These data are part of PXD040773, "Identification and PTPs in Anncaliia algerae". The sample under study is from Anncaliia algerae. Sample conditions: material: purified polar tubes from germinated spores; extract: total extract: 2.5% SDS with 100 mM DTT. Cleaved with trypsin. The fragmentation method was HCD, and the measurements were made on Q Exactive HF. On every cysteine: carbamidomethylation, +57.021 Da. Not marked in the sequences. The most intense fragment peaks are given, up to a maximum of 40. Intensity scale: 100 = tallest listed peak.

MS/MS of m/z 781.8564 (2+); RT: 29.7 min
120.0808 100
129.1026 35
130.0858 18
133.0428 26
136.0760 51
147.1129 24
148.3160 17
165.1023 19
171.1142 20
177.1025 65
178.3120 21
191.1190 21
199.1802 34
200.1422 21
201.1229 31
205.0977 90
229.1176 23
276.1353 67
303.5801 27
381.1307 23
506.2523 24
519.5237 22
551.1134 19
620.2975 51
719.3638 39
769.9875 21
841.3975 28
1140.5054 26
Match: GFAFCNFVNSNSAK - confident
Formula: C69H99N19O21S
Calculated mass: 1561.6984 Da
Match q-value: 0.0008
Taxon: Anncaliia algerae
Annotation:
120.0808,immonium F
205.0977,b_2
276.1353,b_3
177.1025,a_2
620.2975,y_6
719.3638,y_7
129.1026,y_1-H2O
201.1229,y_2-NH3
1140.5054,y_10
133.0428,immonium C(cam)
147.1129,y_1
506.2523,y_5
130.0858,y_1-NH3